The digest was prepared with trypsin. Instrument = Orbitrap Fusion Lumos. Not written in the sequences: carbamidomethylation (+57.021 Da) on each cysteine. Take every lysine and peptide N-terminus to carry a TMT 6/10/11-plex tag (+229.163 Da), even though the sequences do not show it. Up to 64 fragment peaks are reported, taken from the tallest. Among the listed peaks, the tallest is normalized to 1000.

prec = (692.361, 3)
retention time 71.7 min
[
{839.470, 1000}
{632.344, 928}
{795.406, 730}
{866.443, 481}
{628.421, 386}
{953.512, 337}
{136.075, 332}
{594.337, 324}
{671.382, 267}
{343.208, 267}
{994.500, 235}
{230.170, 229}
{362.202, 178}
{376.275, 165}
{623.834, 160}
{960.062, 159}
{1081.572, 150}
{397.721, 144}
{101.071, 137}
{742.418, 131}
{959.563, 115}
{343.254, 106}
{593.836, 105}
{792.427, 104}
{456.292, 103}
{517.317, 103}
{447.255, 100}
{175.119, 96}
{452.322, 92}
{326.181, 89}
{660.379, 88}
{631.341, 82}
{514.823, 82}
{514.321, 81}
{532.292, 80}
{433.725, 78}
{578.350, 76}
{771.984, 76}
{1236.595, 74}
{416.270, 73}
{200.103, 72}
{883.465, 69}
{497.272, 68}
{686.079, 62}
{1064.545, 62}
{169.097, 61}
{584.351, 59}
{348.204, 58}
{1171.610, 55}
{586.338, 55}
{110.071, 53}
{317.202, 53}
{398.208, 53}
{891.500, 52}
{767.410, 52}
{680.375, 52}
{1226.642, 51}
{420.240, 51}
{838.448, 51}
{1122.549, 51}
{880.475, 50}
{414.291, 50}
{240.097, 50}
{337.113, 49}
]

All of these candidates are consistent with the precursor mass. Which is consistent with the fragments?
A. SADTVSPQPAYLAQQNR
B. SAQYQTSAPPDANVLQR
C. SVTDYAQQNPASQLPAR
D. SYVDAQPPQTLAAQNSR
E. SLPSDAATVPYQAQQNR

It's C: SVTDYAQQNPASQLPAR. The matched b and y ions number 2 for A, 2 for B, 19 for C, 2 for D and 2 for E.

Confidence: almost certain
Explained peaks: 101.071 [imm Q]; 136.075 [imm Y]; 169.097 [internal-PA]; 175.119 [y1]; 200.103 [internal-AQ]; 230.170 [intact tag]; 317.202 [b1]; 326.181 [y3-NH3]; 343.208 [y3]; 416.270 [b2]; 420.240 [y8^2+]; 456.292 [y4]; 497.272 [internal-PASQL]; 517.317 [b3]; 584.351 [y5]; 632.344 [b4]; 671.382 [y6]; 742.418 [y7]; 767.410 [a5]; 795.406 [b5]; 838.448 [a6]; 839.470 [y8]; 866.443 [b6]; 953.512 [y9]; 994.500 [b7]; 1064.545 [y10-NH3]; 1081.572 [y10]; 1122.549 [b8]; 1236.595 [b9]